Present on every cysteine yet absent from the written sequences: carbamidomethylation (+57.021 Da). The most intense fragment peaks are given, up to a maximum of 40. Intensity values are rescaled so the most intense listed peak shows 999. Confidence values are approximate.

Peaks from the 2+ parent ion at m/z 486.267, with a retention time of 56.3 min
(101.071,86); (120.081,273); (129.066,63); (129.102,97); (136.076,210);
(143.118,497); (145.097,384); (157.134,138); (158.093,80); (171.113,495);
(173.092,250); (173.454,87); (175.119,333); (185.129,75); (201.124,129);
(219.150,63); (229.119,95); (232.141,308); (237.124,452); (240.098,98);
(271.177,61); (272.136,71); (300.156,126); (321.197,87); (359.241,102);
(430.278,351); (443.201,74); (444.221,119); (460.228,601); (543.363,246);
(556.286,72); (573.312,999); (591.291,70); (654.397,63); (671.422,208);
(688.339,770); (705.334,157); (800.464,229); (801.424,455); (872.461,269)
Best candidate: VALDIGNNR
ID confidence: very strong
Could also be: none close
Elemental formula: C40H70N14O14 | Calculated mass: 970.5196 Da | Explained intensity: 57% | Backbone bonds with an ion: 6 of 8 | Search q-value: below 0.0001 | Protein: Cell division protein FtsA (ftsA, D5RBA7) | Position in protein: 9-17 | Species: Fusobacterium nucleatum
Explained peaks:
175.119	y1
460.228	y4
573.312	y5
688.339	y6
801.424	y7
872.461	y8
171.113	b2
158.093	y1-17
272.136	y2-17
443.201	y4-17
556.286	y5-17
143.118	a2
157.134	internal AL-28
185.129	internal AL
201.124	internal LD-28
229.119	internal LD
300.156	internal ALD

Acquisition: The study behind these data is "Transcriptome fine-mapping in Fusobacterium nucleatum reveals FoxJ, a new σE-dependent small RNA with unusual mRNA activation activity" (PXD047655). Sample species: Fusobacterium nucleatum subsp. nucleatum ATCC 23726. Recorded for this sample: strain: ATCC 23726; material: cells; genome: NZ_CP028109.1. Proteolysis was carried out with trypsin. Data were collected with HCD fragmentation on Orbitrap Fusion.